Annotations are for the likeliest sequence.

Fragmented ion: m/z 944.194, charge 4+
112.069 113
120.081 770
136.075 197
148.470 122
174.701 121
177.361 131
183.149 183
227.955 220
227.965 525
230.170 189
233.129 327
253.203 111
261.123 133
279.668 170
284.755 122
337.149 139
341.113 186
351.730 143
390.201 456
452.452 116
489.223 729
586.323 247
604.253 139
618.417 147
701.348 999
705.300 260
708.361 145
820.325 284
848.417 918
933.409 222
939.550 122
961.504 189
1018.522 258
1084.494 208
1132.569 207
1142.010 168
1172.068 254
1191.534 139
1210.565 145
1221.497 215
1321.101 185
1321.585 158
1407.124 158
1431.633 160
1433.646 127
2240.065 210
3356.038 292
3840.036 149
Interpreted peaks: 120.081 = imm F | 136.075 = imm Y | 230.170 = whole tag | 233.129 = int PY-28 | 261.123 = int PY | 390.201 = b1 | 489.223 = y4 | 586.323 = b3 | 604.253 = y5 | 701.348 = b4 | 705.300 = y6 | 820.325 = y7 | 848.417 = b5 | 933.409 = y8 | 961.504 = b6 | 1018.522 = b7 | 1084.494 = y18^2+ | 1132.569 = b8 | 1142.010 = y19^2+ | 1172.068 = b18^2+ | 1191.534 = y20^2+ | 1221.497 = y10 | 1321.585 = y22^2+ | 1407.124 = y24^2+ | 1431.633 = y12
Rank 1: (+229.16)-C(+57.02)PVDFLGNPYVDC(+57.02)RPPPQ(+0.98)PIC(+57.02)QLDTDC(+57.02)PGR, high, 85%; or (+229.16)-C(+57.02)PVDFLGNPYVDC(+57.02)RPPPQPIC(+57.02)QLDTDC(+57.02)PGR isolated at M+1, very low, 10%
Either deamidation, or the instrument picked a heavier isotope.
Molecular formula: C159[13C]4H250N43[15N]O51S4 | Calculated monoisotopic mass: 3772.7309 Da | Explained intensity: 67% | Bond coverage: 17 of 29 | Protein: Dumpy, isoform Q (dpy, M9PB30) | Residues: 22077-22106 | Taxon: Drosophila melanogaster | Order not fixed by the main ion series: P2-V3, P9-Y10, C13-Q18, P19-I20, C21-Q22, C27-R30

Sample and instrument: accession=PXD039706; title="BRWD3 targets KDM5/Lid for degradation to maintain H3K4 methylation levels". Material from Drosophila melanogaster was analysed. Sample conditions: material: embryos; time: 18-24 h after egg laying; extract: anti-HA immunoprecipitation; mixed conditions: BRWD3-HA IP and Oregon-R control IP, 3 replicates each. Enzyme used for proteolysis: trypsin. Run on Orbitrap Fusion, fragmented with HCD.